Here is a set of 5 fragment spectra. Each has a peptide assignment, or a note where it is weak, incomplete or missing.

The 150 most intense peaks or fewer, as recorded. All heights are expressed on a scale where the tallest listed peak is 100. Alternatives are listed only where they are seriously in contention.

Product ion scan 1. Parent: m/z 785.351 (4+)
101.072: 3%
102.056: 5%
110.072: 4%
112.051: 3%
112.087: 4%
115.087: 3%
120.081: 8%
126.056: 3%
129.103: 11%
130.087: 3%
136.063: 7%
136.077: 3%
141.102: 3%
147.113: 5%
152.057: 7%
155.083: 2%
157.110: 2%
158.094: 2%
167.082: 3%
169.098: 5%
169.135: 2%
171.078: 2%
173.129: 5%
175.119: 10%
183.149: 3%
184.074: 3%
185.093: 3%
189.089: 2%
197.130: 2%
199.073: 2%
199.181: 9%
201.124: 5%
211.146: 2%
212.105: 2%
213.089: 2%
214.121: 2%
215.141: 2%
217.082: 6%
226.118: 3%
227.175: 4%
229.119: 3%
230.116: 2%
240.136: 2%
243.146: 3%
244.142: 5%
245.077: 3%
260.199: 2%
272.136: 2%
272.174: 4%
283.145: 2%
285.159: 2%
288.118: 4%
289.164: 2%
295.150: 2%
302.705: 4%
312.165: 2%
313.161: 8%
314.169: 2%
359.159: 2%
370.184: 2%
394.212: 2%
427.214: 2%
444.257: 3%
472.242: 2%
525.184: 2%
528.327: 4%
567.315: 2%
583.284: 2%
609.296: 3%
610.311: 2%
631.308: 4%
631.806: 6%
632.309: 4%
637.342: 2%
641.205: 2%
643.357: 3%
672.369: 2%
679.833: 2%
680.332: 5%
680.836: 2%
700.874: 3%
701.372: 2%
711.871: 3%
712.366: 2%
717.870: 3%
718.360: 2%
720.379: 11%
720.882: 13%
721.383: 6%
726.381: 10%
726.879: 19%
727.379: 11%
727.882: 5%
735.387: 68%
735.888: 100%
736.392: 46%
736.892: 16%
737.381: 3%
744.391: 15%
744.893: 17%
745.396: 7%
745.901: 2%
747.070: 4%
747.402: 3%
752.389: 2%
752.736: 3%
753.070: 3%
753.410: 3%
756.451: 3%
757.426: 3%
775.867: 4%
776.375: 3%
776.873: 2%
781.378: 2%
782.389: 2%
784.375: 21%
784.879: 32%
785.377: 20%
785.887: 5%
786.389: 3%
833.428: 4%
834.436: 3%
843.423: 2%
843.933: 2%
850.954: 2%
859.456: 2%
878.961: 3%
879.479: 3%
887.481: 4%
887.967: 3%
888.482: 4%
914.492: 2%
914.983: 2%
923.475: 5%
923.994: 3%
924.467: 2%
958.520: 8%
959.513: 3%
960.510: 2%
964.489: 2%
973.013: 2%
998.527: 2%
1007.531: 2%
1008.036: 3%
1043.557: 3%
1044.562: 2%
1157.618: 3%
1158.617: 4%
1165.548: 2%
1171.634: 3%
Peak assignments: 101.07 -> Q immonium | 102.06 -> E immonium | 112.09 -> R-NH3 immonium | 129.10 -> y1-H2O | 130.09 -> y1-NH3 | 147.11 -> y1 | 199.18 -> a2 | 227.18 -> b2 | 528.33 -> y4 | 567.32 -> b6-H2O | 643.36 -> y5 | 700.87 -> y12^2 | 701.37 -> y12^2 isotope | 756.45 -> y6 | 757.43 -> y13^2 | 887.48 -> y7 | 888.48 -> y7 isotope | 958.52 -> y8 | 1171.63 -> y10
Possible peptides: {"LLTDAAPS(ph)DDEDEGDLTQNVAMIDRPQK as its M+1 isotope": "55%", "LLT(ph)DAAPSDDEDEGDLTQNVAMIDRPQK as its M+1 isotope": "35%", "another sequence or form": "10%"}
Localization is not certain.
Species: Neurospora crassa

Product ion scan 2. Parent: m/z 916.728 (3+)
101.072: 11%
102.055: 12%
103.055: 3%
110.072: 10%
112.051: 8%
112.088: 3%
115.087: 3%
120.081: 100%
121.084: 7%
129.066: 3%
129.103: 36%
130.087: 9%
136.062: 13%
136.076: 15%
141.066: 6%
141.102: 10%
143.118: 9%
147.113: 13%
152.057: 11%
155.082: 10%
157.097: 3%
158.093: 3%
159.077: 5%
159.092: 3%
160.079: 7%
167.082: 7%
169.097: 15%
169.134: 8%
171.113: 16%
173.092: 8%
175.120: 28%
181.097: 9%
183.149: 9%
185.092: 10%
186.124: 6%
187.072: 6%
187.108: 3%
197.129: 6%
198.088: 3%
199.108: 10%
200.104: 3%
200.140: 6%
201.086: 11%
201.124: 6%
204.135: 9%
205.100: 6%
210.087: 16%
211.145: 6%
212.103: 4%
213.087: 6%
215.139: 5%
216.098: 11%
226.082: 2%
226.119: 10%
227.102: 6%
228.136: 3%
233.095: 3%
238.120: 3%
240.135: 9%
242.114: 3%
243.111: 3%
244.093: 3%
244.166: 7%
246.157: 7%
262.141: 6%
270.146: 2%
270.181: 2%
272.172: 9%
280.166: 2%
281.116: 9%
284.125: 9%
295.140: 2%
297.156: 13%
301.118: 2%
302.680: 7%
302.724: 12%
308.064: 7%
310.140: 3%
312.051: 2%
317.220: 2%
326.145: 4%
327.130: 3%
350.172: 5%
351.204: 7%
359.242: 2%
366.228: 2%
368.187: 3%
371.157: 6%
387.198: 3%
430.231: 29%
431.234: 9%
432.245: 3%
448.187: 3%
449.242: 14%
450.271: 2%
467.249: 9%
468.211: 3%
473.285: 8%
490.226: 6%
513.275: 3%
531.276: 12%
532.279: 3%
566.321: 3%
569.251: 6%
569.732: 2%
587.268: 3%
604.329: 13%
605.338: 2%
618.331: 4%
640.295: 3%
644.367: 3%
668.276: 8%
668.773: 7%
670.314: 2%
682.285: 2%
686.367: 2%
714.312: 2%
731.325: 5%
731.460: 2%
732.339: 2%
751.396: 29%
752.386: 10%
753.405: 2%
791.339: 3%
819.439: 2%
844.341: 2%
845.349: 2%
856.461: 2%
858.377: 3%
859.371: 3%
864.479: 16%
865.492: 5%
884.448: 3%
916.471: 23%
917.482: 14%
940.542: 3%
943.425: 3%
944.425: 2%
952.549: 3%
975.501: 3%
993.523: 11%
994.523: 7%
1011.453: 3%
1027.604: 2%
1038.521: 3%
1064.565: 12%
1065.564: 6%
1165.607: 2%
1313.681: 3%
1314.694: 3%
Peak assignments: 102.06 -> E immonium | 112.09 -> R-NH3 immonium | 120.08 -> F immonium | 121.08 -> F immonium isotope | 158.09 -> y1-NH3 | 175.12 -> y1 | 205.10 -> a2 | 233.10 -> b2 | 246.16 -> y2 | 310.14 -> PPD internal | 359.24 -> y3 | 371.16 -> PDSA internal | 468.21 -> PPDSA internal | 473.29 -> y4 | 604.33 -> y5 | 605.34 -> y5 isotope | 682.29 -> b7-H2O | 751.40 -> y6 | 864.48 -> y7 | 943.43 -> b10 | 944.43 -> b10 isotope | 993.52 -> y8 | 994.52 -> y8 isotope | 1064.57 -> y9 | 1065.56 -> y9 isotope
Possible peptides: {"MTPPDSATAASDNENT(ph)AEIFMNIAR as its M+1 isotope": "35%", "MTPPDSATAAS(ph)DNENTAEIFMNIAR as its M+1 isotope": "35%", "MTPPDS(ph)ATAASDNENTAEIFMNIAR as its M+1 isotope": "5%", "MTPPDSAT(ph)AASDNENTAEIFMNIAR as its M+1 isotope": "5%", "another sequence or form": "20%"}
Localization is not certain.
Species: Neurospora crassa

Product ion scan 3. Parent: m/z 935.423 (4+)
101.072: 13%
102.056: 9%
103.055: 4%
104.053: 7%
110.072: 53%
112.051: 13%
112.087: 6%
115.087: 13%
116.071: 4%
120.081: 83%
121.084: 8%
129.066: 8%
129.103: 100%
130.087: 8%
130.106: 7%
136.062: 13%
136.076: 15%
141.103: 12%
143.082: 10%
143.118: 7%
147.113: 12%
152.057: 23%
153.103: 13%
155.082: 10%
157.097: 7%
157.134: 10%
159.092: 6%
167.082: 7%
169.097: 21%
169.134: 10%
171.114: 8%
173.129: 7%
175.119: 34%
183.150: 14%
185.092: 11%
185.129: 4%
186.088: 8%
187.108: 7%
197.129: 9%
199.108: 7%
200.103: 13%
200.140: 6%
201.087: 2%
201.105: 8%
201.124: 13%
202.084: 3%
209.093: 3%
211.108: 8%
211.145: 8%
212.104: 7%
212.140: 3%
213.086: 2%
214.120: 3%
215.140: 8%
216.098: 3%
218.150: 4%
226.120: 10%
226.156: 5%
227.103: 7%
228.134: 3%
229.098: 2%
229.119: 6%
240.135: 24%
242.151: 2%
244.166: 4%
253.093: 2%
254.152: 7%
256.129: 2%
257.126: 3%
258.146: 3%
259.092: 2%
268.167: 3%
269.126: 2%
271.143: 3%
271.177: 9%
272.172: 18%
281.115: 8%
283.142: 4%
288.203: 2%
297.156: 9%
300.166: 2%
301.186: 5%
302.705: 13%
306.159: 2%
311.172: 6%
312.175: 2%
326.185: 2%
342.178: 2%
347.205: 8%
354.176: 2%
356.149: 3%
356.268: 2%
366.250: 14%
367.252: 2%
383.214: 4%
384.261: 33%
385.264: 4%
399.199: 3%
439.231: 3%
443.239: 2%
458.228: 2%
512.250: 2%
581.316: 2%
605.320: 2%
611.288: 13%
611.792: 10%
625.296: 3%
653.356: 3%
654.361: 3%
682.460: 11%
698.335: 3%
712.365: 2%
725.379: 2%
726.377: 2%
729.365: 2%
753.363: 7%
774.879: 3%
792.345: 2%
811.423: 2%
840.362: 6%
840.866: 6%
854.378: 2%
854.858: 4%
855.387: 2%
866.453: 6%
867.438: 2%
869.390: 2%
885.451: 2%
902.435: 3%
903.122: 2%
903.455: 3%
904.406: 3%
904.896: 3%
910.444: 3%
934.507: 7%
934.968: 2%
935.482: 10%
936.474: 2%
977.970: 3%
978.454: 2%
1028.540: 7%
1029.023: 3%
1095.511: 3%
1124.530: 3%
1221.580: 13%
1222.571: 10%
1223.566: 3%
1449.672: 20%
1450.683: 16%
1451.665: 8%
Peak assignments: 101.07 -> Q immonium | 102.06 -> E immonium | 104.05 -> M immonium | 110.07 -> H immonium | 112.09 -> R-NH3 immonium | 115.09 -> a2 | 136.08 -> Y immonium | 143.08 -> b2 | 175.12 -> y1 | 202.08 -> GGS internal | 254.15 -> b3-NH3 | 271.18 -> b3 | 347.21 -> y3 | 356.15 -> PEE internal | 356.27 -> a4 | 366.25 -> b4-H2O | 367.25 -> b4-H2O isotope | 384.26 -> b4 | 385.26 -> b4 isotope | 611.29 -> y10^2 | 611.79 -> y10^2 isotope | 625.30 -> y5 | 753.36 -> y6 | 774.88 -> y13^2 | 866.45 -> y7 | 910.44 -> precursor-H3PO4^4 | 978.45 -> y8-NH3 | 1095.51 -> b22-H3PO4^2 | 1124.53 -> y9 | 1221.58 -> y10 | 1449.67 -> y12 | 1450.68 -> y12 isotope
Possible peptides: {"AAKLPS(ph)EGGSGHDAHQLEEGHVPMPEEIQYDTAR as its M+2 isotope": "50%", "AAKLPSEGGS(ph)GHDAHQLEEGHVPMPEEIQYDTAR as its M+2 isotope": "40%"}
Localization is not certain.
Species: Neurospora crassa

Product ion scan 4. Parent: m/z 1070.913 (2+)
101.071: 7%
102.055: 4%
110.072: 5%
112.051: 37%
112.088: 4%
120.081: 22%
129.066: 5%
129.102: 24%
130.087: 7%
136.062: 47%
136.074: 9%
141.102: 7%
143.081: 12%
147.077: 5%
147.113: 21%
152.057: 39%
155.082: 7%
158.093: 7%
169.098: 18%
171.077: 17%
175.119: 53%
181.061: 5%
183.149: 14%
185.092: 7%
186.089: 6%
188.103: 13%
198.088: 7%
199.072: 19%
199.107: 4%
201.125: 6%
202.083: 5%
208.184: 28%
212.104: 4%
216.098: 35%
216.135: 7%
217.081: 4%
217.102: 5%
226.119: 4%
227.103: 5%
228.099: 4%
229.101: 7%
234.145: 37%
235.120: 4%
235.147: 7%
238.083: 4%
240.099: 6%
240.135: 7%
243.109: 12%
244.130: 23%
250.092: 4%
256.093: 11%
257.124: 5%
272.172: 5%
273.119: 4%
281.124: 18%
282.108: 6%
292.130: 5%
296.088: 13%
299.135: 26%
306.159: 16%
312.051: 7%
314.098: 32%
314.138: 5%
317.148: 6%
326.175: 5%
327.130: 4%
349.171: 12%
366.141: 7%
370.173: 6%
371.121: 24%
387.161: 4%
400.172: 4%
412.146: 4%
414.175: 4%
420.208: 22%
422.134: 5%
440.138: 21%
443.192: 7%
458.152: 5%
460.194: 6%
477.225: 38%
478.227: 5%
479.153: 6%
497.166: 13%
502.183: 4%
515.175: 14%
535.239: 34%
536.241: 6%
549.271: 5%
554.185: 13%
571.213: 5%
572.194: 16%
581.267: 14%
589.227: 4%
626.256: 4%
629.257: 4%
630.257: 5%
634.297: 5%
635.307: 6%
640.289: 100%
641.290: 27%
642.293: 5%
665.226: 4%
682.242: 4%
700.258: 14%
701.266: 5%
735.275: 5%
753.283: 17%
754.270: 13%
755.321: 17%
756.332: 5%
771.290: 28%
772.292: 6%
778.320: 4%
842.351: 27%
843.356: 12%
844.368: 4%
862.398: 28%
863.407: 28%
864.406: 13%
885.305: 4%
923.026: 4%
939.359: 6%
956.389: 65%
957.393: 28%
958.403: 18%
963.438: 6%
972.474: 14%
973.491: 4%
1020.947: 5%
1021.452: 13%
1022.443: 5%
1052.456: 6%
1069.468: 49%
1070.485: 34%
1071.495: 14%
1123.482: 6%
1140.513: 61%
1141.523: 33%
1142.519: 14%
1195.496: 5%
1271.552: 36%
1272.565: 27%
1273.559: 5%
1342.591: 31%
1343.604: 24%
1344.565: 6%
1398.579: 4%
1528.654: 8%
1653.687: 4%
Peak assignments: 101.07 -> Q immonium | 102.06 -> E immonium | 112.09 -> R-NH3 immonium | 136.07 -> Y immonium | 158.09 -> y1-NH3 | 175.12 -> y1 | 186.09 -> GQ internal | 199.07 -> b2-H3PO4 | 202.08 -> NS internal | 243.11 -> GGQ internal | 257.12 -> GQA internal | 306.16 -> y2 | 314.10 -> b3-H3PO4 | 371.12 -> b4-H3PO4 | 420.21 -> y3 | 458.15 -> b5-H3PO4 | 460.19 -> y4-NH3 | 477.23 -> y4 | 478.23 -> y4 isotope | 515.18 -> b6-H3PO4 | 572.19 -> b7-H3PO4 | 640.29 -> y5 | 641.29 -> y5 isotope | 642.29 -> y5 2nd isotope | 700.26 -> b8-H3PO4 | 701.27 -> b8-H3PO4 isotope | 755.32 -> y6 | 771.29 -> b9-H3PO4 | 772.29 -> b9-H3PO4 isotope | 842.35 -> y7 | 843.36 -> y7 isotope | 939.36 -> y8-NH3 | 956.39 -> y8 | 957.39 -> y8 isotope | 958.40 -> y8 2nd isotope | 1052.46 -> y9-NH3 | 1123.48 -> y10-NH3 | 1140.51 -> y10 | 1141.52 -> y10 isotope | 1142.52 -> y10 2nd isotope | 1271.55 -> y11 | 1272.57 -> y11 isotope | 1273.56 -> y11 2nd isotope | 1342.59 -> y12 | 1343.60 -> y12 isotope
Possible peptides: {"S(ph)EDGSGGQAMALNSDYGNMR as its M+1 isotope": "70%", "SEDGS(ph)GGQAMALNSDYGNMR as its M+1 isotope": "25%"}
Localization is not certain.
Species: Neurospora crassa

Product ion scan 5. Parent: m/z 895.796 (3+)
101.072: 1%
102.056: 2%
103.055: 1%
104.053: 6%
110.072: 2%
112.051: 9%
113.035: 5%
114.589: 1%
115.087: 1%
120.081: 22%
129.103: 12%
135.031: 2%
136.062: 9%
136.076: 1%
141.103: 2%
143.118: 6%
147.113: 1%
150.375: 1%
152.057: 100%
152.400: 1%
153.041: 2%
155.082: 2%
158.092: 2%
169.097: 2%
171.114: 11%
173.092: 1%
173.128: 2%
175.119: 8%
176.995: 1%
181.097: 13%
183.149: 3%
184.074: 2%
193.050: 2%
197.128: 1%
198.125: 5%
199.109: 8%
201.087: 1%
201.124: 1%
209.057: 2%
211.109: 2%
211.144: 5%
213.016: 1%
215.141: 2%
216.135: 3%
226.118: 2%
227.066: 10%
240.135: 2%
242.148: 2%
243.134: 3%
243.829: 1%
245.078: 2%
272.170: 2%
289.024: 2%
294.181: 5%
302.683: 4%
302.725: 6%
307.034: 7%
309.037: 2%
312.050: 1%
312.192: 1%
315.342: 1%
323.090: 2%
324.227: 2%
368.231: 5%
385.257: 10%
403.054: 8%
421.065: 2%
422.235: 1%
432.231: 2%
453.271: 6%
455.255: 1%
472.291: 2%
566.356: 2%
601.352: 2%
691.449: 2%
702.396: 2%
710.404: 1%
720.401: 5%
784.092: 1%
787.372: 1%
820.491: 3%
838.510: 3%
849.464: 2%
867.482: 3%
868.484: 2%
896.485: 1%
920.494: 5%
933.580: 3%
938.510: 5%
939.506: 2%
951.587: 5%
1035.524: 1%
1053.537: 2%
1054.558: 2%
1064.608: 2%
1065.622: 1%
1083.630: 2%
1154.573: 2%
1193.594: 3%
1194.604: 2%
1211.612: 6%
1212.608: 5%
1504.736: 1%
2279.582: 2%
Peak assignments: 102.06 -> E immonium | 104.05 -> M immonium | 120.08 -> F immonium | 143.12 -> a2 | 158.09 -> y1-NH3 | 171.11 -> b2 | 175.12 -> y1 | 240.14 -> b3-H2O | 242.15 -> b5^2 | 324.23 -> PLL internal | 368.23 -> b4-H2O | 385.26 -> y3 | 453.27 -> PLLE internal | 455.26 -> y4-NH3 | 472.29 -> y4 | 566.36 -> PLLEL internal | 601.35 -> y5-H2O | 691.45 -> b7-H2O | 702.40 -> y6-H2O | 720.40 -> y6 | 820.49 -> b8-H2O | 838.51 -> b8 | 849.46 -> y7-H2O | 867.48 -> y7 | 868.48 -> y7 isotope | 920.49 -> y8-H2O | 933.58 -> b9-H2O | 938.51 -> y8 | 939.51 -> y8 isotope | 951.59 -> b9 | 1035.52 -> y9-H2O | 1053.54 -> y9 | 1064.61 -> b10-H2O | 1154.57 -> y10 | 1193.59 -> y11-H2O | 1194.60 -> y11-H2O isotope | 1211.61 -> y11 | 1212.61 -> y11 isotope
Possible peptides: {"GLSKPLLELMPT(ph)LGTDAFTFSPIR as its M+1 isotope": "98%"}
Species: Neurospora crassa
Residues the ladder does not order: G1-L2, S3-P5, L6-E8, M10-L13, T19-F20, P22-I23

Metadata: Organism(s): Neurospora crassa. enzyme=trypsin. The measurements were made on Q Exactive.